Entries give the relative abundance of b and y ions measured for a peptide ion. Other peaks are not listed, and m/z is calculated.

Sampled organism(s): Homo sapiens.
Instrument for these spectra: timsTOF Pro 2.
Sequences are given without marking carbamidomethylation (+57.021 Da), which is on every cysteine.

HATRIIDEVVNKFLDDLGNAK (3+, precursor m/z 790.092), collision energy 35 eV
	309.166 = 937 <y6 2+>
	332.193 = 720 <y3>
	389.214 = 769 <y4>
	404.227 = 336 <b7 2+>
	468.749 = 63 <b8 2+>
	502.298 = 657 <y5>
	518.283 = 406 <b9 2+>
	560.803 = 881 <y10 2+>
	567.817 = 825 <b10 2+>
	579.336 = 427 <b5>
	617.325 = 581 <y6>
	617.825 = 581 <y11 2+>
	624.838 = 1000 <b11 2+>
	667.359 = 657 <y12 2+>
	688.886 = 797 <b12 2+>
	692.420 = 545 <b6>
	716.893 = 518 <y13 2+>
	732.352 = 545 <y7>
	762.420 = 979 <b13 2+>
	781.415 = 518 <y14 2+>
	807.447 = 490 <b7>
	818.962 = 832 <b14 2+>
	845.436 = 315 <y8>
	895.470 = 881 <y16 2+>
	933.989 = 692 <b16 2+>
	936.490 = 518 <b8>
	992.505 = 566 <y9>
	1035.558 = 378 <b9>
	1076.063 = 301 <b19 2+>
	1111.582 = 518 <b20 2+>
	1120.600 = 615 <y10>
	1134.627 = 510 <b10>
	1234.643 = 322 <y11>
	1248.670 = 427 <b11>
	1333.711 = 665 <y12>
	1561.822 = 420 <y14>

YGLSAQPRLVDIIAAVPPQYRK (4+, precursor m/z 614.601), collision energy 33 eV
	346.198 = 447 <y5 2+>
	394.724 = 198 <y6 2+>
	421.208 = 152 <b4>
	466.277 = 140 <y3>
	479.777 = 230 <y8 2+>
	492.245 = 167 <b5>
	515.296 = 272 <y9 2+>
	594.336 = 207 <y4>
	600.822 = 301 <b11 2+>
	657.364 = 253 <b12 2+>
	691.389 = 303 <y5>
	713.906 = 163 <b13 2+>
	749.425 = 242 <b14 2+>
	788.441 = 1000 <y6>
	887.510 = 171 <y7>
	958.547 = 19 <y8>
	986.542 = 69 <b9>
	1029.584 = 154 <y9>
	1200.637 = 96 <b11>
	1313.721 = 102 <b12>
	1497.842 = 86 <b14>
	1568.880 = 44 <b15>

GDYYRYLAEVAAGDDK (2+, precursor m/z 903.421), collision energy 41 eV
	262.140 = 1000 <y2>
	336.119 = 60 <b3>
	377.167 = 276 <y3>
	434.188 = 276 <y4>
	499.182 = 203 <b4>
	505.225 = 349 <y5>
	576.262 = 529 <y6>
	655.283 = 214 <b5>
	675.331 = 630 <y7>
	804.373 = 143 <y8>
	818.347 = 143 <b6>
	875.411 = 279 <y9>
	931.431 = 169 <b7>
	988.495 = 208 <y10>
	1002.468 = 398 <b8>
	1131.510 = 180 <b9>
	1151.558 = 182 <y11>
	1230.579 = 464 <b10>
	1301.616 = 198 <b11>
	1372.653 = 273 <b12>
	1429.675 = 65 <b13>
	1544.702 = 193 <b14>
	1659.729 = 174 <b15>

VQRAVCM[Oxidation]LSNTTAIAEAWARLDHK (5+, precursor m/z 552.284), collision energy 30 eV
	284.172 = 320 <y2>
	384.235 = 195 <b3>
	431.207 = 366 <b7 2+>
	455.272 = 271 <b4>
	487.749 = 444 <b8 2+>
	498.772 = 298 <y8 2+>
	512.283 = 241 <y4>
	531.265 = 339 <b9 2+>
	554.341 = 185 <b5>
	563.294 = 202 <y9 2+>
	598.812 = 271 <y10 2+>
	638.810 = 244 <b11 2+>
	655.354 = 520 <y11 2+>
	668.384 = 263 <y5>
	690.873 = 1000 <y12 2+>
	714.372 = 244 <b6>
	724.853 = 251 <b13 2+>
	739.421 = 259 <y6>
	741.397 = 276 <y13 2+>
	781.395 = 90 <b14 2+>
	861.407 = 259 <b7>
	925.500 = 429 <y7>
	974.491 = 288 <b8>
	996.537 = 168 <y8>
	1022.518 = 154 <y18 2+>
	1061.523 = 149 <b9>
	1125.580 = 156 <y9>
	1196.617 = 105 <y10>

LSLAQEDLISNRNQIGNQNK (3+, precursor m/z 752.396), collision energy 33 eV
	314.207 = 476 <b3>
	385.245 = 349 <b4>
	503.257 = 316 <y4>
	513.303 = 429 <b5>
	560.279 = 509 <y5>
	593.308 = 436 <y10 2+>
	636.824 = 458 <y11 2+>
	642.346 = 222 <b6>
	670.862 = 364 <b12 2+>
	673.363 = 113 <y6>
	693.366 = 727 <y12 2+>
	749.908 = 436 <y13 2+>
	757.373 = 320 <b7>
	791.913 = 396 <b14 2+>
	801.421 = 251 <y7>
	807.421 = 1000 <y14 2+>
	848.455 = 33 <b15 2+>
	870.457 = 324 <b8>
	871.943 = 491 <y15 2+>
	876.966 = 280 <b16 2+>
	915.464 = 378 <y8>
	935.972 = 633 <y16 2+>
	971.490 = 847 <y17 2+>
	983.541 = 189 <b9>
	1028.032 = 342 <y18 2+>
	1071.549 = 575 <y19 2+>
	1071.565 = 382 <y9>
	1185.608 = 211 <y10>